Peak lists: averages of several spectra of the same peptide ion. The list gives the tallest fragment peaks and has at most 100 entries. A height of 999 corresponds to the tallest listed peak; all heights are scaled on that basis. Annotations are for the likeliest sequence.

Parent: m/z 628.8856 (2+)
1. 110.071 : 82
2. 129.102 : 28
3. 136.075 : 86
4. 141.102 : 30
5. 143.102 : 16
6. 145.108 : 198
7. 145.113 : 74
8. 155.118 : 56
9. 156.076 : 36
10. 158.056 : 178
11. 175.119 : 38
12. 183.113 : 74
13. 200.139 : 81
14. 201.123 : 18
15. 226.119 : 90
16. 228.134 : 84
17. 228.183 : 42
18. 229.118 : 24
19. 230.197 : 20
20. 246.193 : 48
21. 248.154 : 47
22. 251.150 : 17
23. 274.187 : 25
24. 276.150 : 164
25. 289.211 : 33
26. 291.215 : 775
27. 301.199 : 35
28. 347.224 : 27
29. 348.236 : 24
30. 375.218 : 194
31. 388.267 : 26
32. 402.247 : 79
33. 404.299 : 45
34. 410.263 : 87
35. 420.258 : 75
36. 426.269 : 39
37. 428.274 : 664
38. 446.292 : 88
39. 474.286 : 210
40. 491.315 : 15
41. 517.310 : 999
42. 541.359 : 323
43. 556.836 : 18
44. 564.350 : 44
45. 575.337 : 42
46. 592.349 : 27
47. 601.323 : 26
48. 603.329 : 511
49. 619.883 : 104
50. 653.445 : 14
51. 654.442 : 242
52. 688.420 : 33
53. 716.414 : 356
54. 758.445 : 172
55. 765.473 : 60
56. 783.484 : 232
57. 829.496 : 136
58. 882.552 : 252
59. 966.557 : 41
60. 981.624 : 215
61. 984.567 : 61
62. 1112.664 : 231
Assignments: y1 at 291.22; y2 at 428.27; b4 at 603.33; b5 at 716.41; y3 at 541.36; y6 at 882.55; y4 at 654.44; y5 at 783.48; y7 at 981.62; b3 at 474.29; tag ion at 145.11; b2 at 375.22; b1 at 276.15; b6 at 829.50; precursor-18^2+ at 619.88; a3 at 446.29; y2-18 at 410.26; immonium H at 110.07; y5-18 at 765.47; a1 at 248.15; a4 at 575.34; b7 at 966.56; a5 at 688.42; a2 at 347.22; y1-17 at 274.19; internal VE at 229.12; internal VE-28 at 201.12; internal LH at 251.15; y7^2+ at 491.32
Peptide matches:
1. (+144.10)-MVVELLHK(+144.10) 0.99
Modified residues: an iTRAQ 4-plex tag on the N-terminus and an iTRAQ 4-plex tag on K8; Chemical formula: C52[13C]6H101N13[15N]2O13S; Monoisotopic mass: 1255.7566 Da; Stretches of unproven order: none

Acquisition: Derived from Plasmodium falciparum. The spectra were recorded with HCD fragmentation.